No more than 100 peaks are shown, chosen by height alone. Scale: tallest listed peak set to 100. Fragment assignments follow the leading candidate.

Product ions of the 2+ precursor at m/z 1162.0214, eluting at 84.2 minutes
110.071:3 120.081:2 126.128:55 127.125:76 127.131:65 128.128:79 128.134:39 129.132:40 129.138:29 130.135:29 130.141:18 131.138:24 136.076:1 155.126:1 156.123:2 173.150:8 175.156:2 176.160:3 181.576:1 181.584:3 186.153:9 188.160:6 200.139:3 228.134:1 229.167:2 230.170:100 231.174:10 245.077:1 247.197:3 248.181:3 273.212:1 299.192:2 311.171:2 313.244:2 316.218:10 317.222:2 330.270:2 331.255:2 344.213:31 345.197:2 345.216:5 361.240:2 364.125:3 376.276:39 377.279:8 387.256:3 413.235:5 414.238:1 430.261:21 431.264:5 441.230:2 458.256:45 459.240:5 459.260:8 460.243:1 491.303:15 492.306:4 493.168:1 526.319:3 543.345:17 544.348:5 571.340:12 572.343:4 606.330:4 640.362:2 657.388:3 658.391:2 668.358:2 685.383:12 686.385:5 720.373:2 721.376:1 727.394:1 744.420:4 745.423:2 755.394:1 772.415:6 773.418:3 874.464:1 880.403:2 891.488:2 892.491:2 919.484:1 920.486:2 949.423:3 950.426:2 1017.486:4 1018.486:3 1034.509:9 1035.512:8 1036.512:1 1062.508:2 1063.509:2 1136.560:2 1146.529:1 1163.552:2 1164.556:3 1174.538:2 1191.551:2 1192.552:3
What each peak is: y1 (376.276), y2 (491.303), y3 (606.330), y4 (720.373), y5 (880.403), b1 (344.213), b2 (458.256), b3 (571.340), b4 (685.383), b5 (772.415), b6 (919.484), b7 (1034.509), y6-H3PO4 (949.423), y7-H3PO4 (1062.508), y8-H3PO4 (1191.551), b2-NH3 (441.230), b4-NH3 (668.358), b5-NH3 (755.394), b7-NH3 (1017.486), b8-NH3 (1146.529), a1 (316.218), a2 (430.261), a3 (543.345), a4 (657.388), a5 (744.420), a6 (891.488), internal NI-CO (200.139), internal NI (228.134), internal DE (245.077), immonium F (120.081), tag ion (230.170), tag reporter (126.128), tag reporter (127.125), tag reporter (127.131), tag reporter (128.128), tag reporter (128.134), tag reporter (129.132), tag reporter (129.138), tag reporter (130.135), tag reporter (130.141), tag reporter (131.138), tag ion M+1 (231.174), a1 M+1 (317.222), b1 M+1 (345.216), y1 M+1 (377.279), a2 M+1 (431.264), b2 M+1 (459.260), y2 M+1 (492.306), a3 M+1 (544.348), b3 M+1 (572.343), a4 M+1 (658.391), b4 M+1 (686.385), y4 M+1 (721.376), a5 M+1 (745.423), b5 M+1 (773.418), a6 M+1 (892.491), y6-H3PO4 M+1 (950.426), b7-NH3 M+1 (1018.486), b7 M+1 (1035.512), b7 M+2 (1036.512), y7-H3PO4 M+1 (1063.509), y8-H3PO4 M+1 (1192.552)
Interpretation: [TMT6plex]-NNINSFDELS[Phospho]C[Carbamidomethyl]NDDK[TMT6plex] (0.99)
Chemical formula: C87[13C]8H150N23[15N]2O38PS | Monoisotopic mass: 2322.0241 Da | Bond coverage: 12 of 14 | Measured neutral mass: 2322.028 Da | Order not fixed by the main ion series: E8-S10

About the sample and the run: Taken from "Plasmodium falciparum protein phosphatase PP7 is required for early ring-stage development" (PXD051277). Sample origin: Plasmodium falciparum 3D7. The sample: strain: 3D7 DiCre PP7-HA:loxP; material: schizonts (saponin-lysed parasite pellet); medium: RPMI 1640 with Albumax II in human erythrocytes; extract: SMOAC phosphopeptide enrichment, basic reversed-phase fractionation; tmt channels: vehicle (DMSO) vs rapamycin-induced PP7 disruption, 5 each; fraction: fraction 4. The peptides result from digestion with trypsin. The instrument in this experiment was Orbitrap Eclipse; ions were fragmented by HCD.